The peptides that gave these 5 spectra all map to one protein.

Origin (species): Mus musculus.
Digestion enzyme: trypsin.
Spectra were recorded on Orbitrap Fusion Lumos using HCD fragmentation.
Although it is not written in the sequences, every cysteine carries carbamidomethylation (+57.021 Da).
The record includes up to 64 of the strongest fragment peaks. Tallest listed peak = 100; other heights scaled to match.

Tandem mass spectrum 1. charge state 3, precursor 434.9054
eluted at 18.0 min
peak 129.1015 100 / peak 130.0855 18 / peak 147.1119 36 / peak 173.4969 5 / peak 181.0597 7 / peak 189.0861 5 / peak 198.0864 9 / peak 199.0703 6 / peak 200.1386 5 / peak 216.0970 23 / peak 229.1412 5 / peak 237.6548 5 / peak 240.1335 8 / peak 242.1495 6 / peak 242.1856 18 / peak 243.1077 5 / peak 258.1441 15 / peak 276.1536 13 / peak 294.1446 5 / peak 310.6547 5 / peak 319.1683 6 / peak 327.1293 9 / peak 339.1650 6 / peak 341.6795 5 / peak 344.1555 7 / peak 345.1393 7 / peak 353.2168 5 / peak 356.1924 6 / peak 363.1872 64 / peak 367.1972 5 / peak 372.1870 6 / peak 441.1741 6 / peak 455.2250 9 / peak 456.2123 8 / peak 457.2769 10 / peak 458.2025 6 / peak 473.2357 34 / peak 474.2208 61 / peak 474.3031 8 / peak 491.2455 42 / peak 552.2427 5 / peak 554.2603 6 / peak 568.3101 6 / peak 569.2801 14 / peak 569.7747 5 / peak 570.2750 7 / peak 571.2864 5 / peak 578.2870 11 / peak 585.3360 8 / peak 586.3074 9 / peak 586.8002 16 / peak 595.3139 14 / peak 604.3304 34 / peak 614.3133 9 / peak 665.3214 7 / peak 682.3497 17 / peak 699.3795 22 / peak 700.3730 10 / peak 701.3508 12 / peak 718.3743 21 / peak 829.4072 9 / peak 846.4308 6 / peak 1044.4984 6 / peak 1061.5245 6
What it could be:
1. LKSQQNLQSEK 99%
Fragment ions:
mz,ion
129.1015,y1-H2O
130.0855,y1-NH3
147.1119,y1
198.0864,int. SQ-H2O
216.0970,int. SQ
229.1412,b4^2+
242.1495,int. LQ
242.1856,b2
243.1077,int. QN
258.1441,y2-H2O
276.1536,y2
327.1293,int. QSE-H2O
341.6795,b6-NH3^2+
344.1555,int. SQQ
345.1393,int. QSE
356.1924,int. QNL
363.1872,y3
457.2769,b4
458.2025,int. SQQN
473.2357,y4-H2O
474.2208,y4-NH3
491.2455,y4
568.3101,b5-NH3
585.3360,b5
586.3074,y10-H2O^2+
586.8002,y10-NH3^2+
595.3139,y10^2+
604.3304,y5
682.3497,b6-NH3
699.3795,b6
701.3508,y6-NH3
718.3743,y6
829.4072,y7-NH3
846.4308,y7
1044.4984,y9-NH3
1061.5245,y9

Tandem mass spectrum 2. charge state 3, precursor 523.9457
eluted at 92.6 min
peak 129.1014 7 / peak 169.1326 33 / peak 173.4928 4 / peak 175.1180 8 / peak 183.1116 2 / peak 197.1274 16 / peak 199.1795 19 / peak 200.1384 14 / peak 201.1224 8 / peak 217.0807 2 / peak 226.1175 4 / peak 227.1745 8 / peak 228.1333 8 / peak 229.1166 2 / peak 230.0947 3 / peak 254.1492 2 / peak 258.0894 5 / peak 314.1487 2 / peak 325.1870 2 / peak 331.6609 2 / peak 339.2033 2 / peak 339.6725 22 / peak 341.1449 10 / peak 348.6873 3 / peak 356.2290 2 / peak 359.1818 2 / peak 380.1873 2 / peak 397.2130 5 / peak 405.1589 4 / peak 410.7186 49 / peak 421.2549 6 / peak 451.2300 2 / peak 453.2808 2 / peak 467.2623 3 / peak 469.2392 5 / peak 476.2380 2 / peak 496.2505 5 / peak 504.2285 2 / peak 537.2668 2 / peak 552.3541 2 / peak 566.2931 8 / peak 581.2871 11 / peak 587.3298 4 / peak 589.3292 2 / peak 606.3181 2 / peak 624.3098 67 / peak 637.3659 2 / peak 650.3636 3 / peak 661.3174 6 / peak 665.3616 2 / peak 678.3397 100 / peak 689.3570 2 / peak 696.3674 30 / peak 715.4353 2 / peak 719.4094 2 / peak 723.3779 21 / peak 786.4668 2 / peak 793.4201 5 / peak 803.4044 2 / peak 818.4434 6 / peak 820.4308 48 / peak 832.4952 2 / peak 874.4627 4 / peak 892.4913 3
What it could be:
1. NLKPQDPVPCFVR 99%
Fragment ions:
mz,ion
175.1180,y1
200.1384,a2
228.1333,b2
339.2033,b3-NH3
339.6725,y5^2+
341.1449,int. PQD
348.6873,b6^2+
356.2290,b3
397.2130,b7^2+
405.1589,int. PCF
421.2549,y3
453.2808,b4
469.2392,int. KPQD
504.2285,int. VPCF
537.2668,int. PQDPV
581.2871,y4
661.3174,y5-NH3
678.3397,y5
689.3570,b12-H2O^2+
696.3674,b6
793.4201,b7
874.4627,y7
892.4913,b8

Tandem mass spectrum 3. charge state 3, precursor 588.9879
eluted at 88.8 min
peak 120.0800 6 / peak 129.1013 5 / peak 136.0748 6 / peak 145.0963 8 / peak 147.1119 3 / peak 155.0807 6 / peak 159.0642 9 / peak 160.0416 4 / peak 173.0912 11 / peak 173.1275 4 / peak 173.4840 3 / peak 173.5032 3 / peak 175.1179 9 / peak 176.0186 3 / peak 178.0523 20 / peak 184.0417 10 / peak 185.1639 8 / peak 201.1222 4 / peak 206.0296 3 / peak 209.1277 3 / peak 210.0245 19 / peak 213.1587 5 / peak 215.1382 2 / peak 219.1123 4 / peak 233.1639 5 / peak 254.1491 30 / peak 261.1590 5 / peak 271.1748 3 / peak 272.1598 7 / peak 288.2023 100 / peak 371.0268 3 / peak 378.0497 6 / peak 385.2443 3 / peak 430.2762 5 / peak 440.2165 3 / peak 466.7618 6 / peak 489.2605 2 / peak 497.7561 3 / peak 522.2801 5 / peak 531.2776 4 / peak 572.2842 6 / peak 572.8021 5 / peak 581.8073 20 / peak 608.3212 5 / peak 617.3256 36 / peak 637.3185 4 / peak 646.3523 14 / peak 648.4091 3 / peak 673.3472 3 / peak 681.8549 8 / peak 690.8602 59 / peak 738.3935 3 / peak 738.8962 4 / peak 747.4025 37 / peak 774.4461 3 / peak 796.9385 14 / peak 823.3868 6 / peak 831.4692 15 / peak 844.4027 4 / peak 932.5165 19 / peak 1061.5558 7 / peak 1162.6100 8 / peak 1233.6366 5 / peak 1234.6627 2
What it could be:
1. ATVLFATETGKSEALAR 99%
Fragment ions:
mz,ion
120.0800,imm. F
145.0963,a2
155.0807,b2-H2O
173.0912,b2
173.1275,int. TV-CO
175.1179,y1
185.1639,int. VL-CO
201.1222,int. TV
213.1587,int. VL
219.1123,int. FA
233.1639,int. LF-CO
254.1491,b3-H2O
261.1590,int. LF
272.1598,b3
385.2443,b4
430.2762,y4
466.7618,y9^2+
522.2801,y10-H2O^2+
531.2776,y10^2+
572.8021,y11-H2O^2+
581.8073,y11^2+
608.3212,y12-H2O^2+
617.3256,y12^2+
646.3523,y6
681.8549,y13-H2O^2+
690.8602,y13^2+
738.3935,y14-H2O^2+
738.8962,y14-H2O^2+ isotope
747.4025,y14^2+
774.4461,y7
796.9385,y15^2+
831.4692,y8
932.5165,y9
1061.5558,y10
1162.6100,y11
1233.6366,y12

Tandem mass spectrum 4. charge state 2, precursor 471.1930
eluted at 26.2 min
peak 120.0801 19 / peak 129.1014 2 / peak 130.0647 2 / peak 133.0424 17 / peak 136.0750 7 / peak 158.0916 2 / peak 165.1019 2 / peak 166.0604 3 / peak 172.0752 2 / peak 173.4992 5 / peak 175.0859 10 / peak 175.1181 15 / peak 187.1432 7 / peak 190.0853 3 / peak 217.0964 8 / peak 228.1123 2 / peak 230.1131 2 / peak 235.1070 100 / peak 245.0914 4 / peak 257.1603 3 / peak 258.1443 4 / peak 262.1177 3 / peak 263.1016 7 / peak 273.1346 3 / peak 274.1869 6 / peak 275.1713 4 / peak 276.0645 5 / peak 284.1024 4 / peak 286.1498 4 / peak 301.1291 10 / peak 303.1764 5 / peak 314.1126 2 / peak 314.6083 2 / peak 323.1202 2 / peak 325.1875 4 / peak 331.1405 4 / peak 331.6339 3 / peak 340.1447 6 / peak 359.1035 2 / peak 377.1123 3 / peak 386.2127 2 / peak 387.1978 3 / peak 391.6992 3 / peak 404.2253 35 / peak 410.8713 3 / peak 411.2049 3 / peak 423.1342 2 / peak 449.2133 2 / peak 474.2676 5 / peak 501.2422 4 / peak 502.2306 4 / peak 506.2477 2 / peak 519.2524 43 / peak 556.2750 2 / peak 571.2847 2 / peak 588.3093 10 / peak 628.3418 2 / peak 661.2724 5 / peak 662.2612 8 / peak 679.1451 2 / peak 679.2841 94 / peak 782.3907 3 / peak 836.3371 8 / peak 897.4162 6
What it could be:
1. DFCDTQR 99%
Fragment ions:
mz,ion
120.0801,imm. F
133.0424,imm. C(cam)
158.0916,y1-NH3
175.1181,y1
230.1131,int. TQ
235.1070,a2
245.0914,b2-H2O
263.1016,b2
276.0645,int. CD
286.1498,y2-NH3
303.1764,y2
331.1405,y5-H2O^2+
331.6339,y5-NH3^2+
340.1447,y5^2+
359.1035,int. CDT-H2O
377.1123,int. CDT
386.2127,y3-H2O
387.1978,y3-NH3
404.2253,y3
423.1342,b3
501.2422,y4-H2O
502.2306,y4-NH3
519.2524,y4
661.2724,y5-H2O
662.2612,y5-NH3
679.2841,y5

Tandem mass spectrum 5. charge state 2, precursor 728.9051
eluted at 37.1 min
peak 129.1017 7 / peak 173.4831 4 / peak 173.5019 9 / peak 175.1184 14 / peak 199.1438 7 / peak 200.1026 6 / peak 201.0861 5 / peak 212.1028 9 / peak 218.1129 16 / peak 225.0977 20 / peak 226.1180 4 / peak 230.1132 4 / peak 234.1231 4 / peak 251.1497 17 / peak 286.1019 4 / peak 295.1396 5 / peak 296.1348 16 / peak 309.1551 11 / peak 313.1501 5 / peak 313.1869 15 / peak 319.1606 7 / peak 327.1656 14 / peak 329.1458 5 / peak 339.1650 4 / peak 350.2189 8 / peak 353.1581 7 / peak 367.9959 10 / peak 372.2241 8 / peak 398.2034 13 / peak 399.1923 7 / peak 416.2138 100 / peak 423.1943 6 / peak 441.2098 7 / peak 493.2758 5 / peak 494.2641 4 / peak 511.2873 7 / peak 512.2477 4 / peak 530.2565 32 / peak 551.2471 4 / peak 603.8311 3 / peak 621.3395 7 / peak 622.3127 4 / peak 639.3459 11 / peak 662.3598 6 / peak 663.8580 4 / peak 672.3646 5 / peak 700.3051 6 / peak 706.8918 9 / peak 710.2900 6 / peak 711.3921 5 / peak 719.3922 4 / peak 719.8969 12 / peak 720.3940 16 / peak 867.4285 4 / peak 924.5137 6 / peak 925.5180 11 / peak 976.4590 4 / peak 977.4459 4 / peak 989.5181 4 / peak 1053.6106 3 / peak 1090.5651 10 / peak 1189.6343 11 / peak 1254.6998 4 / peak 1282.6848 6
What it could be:
1. LHVTSTRPQYVR 99%
Fragment ions:
mz,ion
175.1184,y1
251.1497,b2
350.2189,b3
603.8311,y10^2+
621.3395,b6-H2O
639.3459,b6
662.3598,y5
672.3646,y11^2+
719.8969,p-H2O^2+
720.3940,p-NH3^2+
989.5181,y8-NH3
1090.5651,y9-NH3
1189.6343,y10-NH3
1254.6998,a11
1282.6848,b11

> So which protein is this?
Nitric oxide synthase, inducible (Nos2, P29477).

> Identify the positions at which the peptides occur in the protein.
LHVTSTRPQYVR (69-80), DFCDTQR (376-382), ATVLFATETGKSEALAR (533-549), LKSQQNLQSEK (731-741), NLKPQDPVPCFVR (944-956).

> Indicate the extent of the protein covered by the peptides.
Coverage: 60 of 1144 residues, 5%.